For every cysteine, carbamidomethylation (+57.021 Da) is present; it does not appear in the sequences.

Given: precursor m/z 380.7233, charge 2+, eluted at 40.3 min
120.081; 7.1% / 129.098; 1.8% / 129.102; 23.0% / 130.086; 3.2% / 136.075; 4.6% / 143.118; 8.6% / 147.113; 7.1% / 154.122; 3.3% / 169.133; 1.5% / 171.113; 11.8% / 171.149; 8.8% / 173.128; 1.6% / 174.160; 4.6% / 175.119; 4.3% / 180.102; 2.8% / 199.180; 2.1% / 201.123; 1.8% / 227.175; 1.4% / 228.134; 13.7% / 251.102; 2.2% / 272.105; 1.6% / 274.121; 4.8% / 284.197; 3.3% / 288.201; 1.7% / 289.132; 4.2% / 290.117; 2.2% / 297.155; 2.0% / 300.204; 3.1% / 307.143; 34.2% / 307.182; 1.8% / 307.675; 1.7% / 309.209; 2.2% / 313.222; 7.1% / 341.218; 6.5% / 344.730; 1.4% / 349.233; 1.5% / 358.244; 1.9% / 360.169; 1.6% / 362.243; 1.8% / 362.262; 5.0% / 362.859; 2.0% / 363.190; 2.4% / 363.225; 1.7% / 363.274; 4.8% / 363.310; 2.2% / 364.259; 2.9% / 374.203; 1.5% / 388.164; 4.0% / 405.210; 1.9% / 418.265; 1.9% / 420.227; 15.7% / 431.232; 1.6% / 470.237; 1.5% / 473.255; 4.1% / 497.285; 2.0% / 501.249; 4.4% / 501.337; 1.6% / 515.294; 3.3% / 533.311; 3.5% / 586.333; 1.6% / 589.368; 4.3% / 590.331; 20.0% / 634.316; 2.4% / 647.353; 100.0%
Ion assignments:
mz,ion
147.113,y1
307.143,y2
420.227,y3
533.311,y4
590.331,y5
647.353,y6
171.113,b2
228.134,b3
341.218,b4
129.102,y1-18
130.086,y1-17
289.132,y2-18
290.117,y2-17
143.118,a2
313.222,a4
199.180,LL-28 internal
227.175,LL internal
274.121,LC internal
284.197,GLL internal
Peptide: IGGLLCK
Certainty: 99%
Modified residues: only the fixed ones; Molecular formula: C33H61N9O9S; Cleavages seen: 6 of 6; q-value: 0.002; Source protein: Secreted beta-glucosidase SUN41 (SUN41, Q59NP5); Location: 232-238; Species: Candida albicans; Cleavage: one end was not made by the enzyme

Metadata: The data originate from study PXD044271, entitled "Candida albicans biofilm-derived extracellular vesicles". Organism(s): Candida albicans. Experimental condition: strain: SC5314; material: biofilm-derived extracellular vesicles; medium: RPMI 1640 with HEPES; time: 48 h biofilm growth. The proteins underwent trypsin digestion. The mass spectrometer used for acquisition was Q Exactive HF.